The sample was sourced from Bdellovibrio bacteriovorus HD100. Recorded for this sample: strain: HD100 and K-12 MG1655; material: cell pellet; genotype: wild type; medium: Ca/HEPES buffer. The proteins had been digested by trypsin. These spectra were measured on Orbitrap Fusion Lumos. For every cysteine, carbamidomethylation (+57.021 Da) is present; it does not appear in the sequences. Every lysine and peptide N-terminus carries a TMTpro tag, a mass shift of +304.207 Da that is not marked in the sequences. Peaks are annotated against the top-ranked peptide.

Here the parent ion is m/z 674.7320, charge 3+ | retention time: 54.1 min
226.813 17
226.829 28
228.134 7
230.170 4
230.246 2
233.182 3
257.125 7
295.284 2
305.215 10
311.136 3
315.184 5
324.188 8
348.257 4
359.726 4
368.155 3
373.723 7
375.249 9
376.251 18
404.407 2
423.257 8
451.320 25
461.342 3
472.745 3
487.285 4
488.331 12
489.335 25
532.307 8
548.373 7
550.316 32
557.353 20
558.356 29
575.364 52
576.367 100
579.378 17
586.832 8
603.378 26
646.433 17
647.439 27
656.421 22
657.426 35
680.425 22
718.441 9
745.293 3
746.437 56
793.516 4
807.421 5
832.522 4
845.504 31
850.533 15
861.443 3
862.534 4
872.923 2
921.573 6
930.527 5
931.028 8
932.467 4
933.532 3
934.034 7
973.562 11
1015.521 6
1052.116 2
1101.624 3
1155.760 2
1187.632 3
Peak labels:
451.320,y1
579.378,y2
680.425,y3
793.516,y4
850.533,y5
921.573,y6
550.316,b3
746.437,b5
845.504,b6
973.562,b7
1101.624,b8
832.522,y5-H2O
532.307,b3-H2O
718.441,a5
257.125,int(QAG)
305.215,whole tag
Leading candidate: SGTPVVQQAGLTQK, probability 0.99
Mods: only the fixed ones; Formula: C76[13C]14H154N20[15N]4O27; Theoretical neutral mass: 2021.1766 Da; Mass error: -1.2 ppm; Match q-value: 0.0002; From protein: Pirin family protein (Bd3684, Q6MH72); Residues: 131-144; Protein's organism: Bdellovibrio bacteriovorus; Observed mass: 2021.174 Da; Order not shown by the fragments: S1-T3, P4-V5